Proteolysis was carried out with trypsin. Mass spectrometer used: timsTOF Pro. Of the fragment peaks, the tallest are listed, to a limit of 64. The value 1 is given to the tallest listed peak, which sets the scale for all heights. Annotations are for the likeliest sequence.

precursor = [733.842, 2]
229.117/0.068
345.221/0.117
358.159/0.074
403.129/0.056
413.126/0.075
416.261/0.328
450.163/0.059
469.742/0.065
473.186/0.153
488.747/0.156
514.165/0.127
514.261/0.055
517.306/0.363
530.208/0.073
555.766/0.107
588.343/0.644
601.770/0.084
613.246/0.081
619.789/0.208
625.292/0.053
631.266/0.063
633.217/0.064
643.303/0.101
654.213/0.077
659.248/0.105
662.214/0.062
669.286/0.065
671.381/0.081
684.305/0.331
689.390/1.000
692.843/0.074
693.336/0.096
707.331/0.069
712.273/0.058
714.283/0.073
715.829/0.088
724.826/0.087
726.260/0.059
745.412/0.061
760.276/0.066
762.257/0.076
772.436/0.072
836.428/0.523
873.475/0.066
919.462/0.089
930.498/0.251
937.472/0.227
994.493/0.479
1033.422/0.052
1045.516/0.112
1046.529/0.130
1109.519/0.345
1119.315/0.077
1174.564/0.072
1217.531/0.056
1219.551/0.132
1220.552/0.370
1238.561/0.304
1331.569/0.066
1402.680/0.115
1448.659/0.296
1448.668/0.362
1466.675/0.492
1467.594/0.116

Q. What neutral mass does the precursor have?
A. 1465.669 Da; that is (m/z − 1.00728) times 2.

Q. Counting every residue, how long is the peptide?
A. Length: 14 residues.

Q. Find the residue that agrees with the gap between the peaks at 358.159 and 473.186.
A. A difference of 115.027 is observed; it matches aspartate (D), residue mass 115.027.

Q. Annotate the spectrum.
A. {"345.22": "y3 +IGR", "416.26": "y4 +A", "517.31": "y5 +T", "588.34": "y6 +A", "689.39": "y7 +T", "836.43": "y8 +M[Oxidation]", "937.47": "y9 +T", "994.49": "y10 +G", "1109.52": "y11 +D", "1238.56": "y12 +E", "619.79": "y12^2", "684.31": "y13^2 +E", "229.12": "b2 +VE", "358.16": "b3 +E", "473.19": "b4 +D", "530.21": "b5 +G", "671.38": "y7-H2O", "873.48": "y9-CH4SO", "919.46": "y9-H2O", "930.50": "y10-CH4SO", "488.75": "y10-H2O^2", "1045.52": "y11-CH4SO", "1174.56": "y12-CH4SO", "1220.55": "y12-H2O", "613.25": "b6-H2O", "760.28": "b7-H2O", "1217.53": "b12-H2O", "1466.68": "precursor"}

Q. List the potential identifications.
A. VEEDGTM[Oxidation]TATAIGR (0.99)